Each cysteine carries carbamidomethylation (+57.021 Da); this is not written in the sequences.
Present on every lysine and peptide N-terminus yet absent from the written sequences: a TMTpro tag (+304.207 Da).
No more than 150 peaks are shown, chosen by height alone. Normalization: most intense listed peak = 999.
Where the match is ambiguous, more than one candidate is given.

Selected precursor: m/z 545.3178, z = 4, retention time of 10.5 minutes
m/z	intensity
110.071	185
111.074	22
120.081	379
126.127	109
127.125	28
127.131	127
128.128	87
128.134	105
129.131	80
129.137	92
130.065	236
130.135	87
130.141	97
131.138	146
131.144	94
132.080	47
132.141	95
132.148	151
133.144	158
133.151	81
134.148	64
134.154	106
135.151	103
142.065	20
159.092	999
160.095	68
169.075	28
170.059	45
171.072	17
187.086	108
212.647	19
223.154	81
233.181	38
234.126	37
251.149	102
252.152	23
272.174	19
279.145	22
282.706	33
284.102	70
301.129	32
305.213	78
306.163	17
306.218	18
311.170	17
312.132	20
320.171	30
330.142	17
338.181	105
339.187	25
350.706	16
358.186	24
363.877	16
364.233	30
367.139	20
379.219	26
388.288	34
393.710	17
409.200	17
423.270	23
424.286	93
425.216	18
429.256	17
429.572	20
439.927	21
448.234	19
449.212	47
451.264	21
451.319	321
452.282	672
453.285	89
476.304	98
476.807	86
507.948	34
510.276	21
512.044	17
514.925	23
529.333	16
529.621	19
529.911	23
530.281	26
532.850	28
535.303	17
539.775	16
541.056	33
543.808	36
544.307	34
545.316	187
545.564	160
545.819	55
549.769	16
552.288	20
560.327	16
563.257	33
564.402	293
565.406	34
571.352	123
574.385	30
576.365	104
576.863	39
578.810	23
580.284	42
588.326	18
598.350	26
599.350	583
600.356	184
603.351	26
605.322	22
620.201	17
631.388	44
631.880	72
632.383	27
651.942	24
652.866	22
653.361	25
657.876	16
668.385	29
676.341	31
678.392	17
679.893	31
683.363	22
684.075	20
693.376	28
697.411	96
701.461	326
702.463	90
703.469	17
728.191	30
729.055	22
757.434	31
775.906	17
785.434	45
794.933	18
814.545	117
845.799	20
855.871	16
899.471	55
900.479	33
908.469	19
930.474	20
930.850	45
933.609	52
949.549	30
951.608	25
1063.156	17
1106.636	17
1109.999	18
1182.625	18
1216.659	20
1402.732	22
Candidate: FFWNQSLHLHLK
Confidence in the match: 0.99
Could also be: none close
Mods: only the fixed ones
Theoretical neutral mass: 2177.2395 Da
Mass error: +1.2 ppm
Protein: Synaptojanin-1 (SYNJ1, O43426)
Position in protein: 158-169
Species: Homo sapiens
Precursor neutral mass: 2177.242 Da
Identified fragments:
y1 451.319
y2 564.402
y2^2 282.706
y3 701.461
y4 814.545
y5 951.608
y5^2 476.304
y6^2 532.850
y7^2 576.365
y9^2 697.411
b1 452.282
b2 599.350
b3 785.434
b4 899.471
y8-H2O^2 631.388
y8-NH3^2 631.880
a1 424.286
a2 571.352
a3 757.434
p-NH3^4 541.056
p^4 545.316
internal-LH-CO 223.154
internal-LH 251.149
internal-WN 301.129
internal-NQS-H2O 312.132
internal-SLH-H2O 320.171
internal-NQS 330.142
internal-SLH 338.181
internal-LHL 364.233
internal-SLHL 451.264
imm(H) 110.071
imm(F) 120.081
imm(W) 159.092
whole tag 305.213
reporter ion 126.127
reporter ion 127.125
reporter ion 127.131
reporter ion 128.128
reporter ion 128.134
reporter ion 129.131
reporter ion 129.137
reporter ion 130.135
reporter ion 130.141
reporter ion 131.138
reporter ion 131.144
reporter ion 132.141
reporter ion 132.148
reporter ion 133.144
reporter ion 133.151
reporter ion 134.148
reporter ion 134.154
reporter ion 135.151
imm(H)+i 111.074
imm(W)+i 160.095
internal-LH+i 252.152
whole tag+i 306.218
internal-SLH+i 339.187
b1+i 453.285
y5^2+i 476.807
p^4+i 545.564
p^4+2i 545.819
y2+i 565.406
y7^2+i 576.863
b2+i 600.356
y8-NH3^2+i 632.383
y3+i 702.463
y3+2i 703.469
b4+i 900.479

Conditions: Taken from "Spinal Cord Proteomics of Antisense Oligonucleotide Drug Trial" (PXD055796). Sample from Homo sapiens. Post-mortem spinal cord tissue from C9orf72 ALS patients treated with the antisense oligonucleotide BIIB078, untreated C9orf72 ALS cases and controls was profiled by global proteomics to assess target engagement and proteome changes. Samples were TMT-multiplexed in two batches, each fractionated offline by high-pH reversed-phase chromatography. Sample conditions: run type: fraction series; material: spinal cord tissue; extract: high-pH reversed-phase peptide fraction; fraction: 56. Digested with trypsin. Acquisition details: instrument Orbitrap Astral, fragmentation HCD.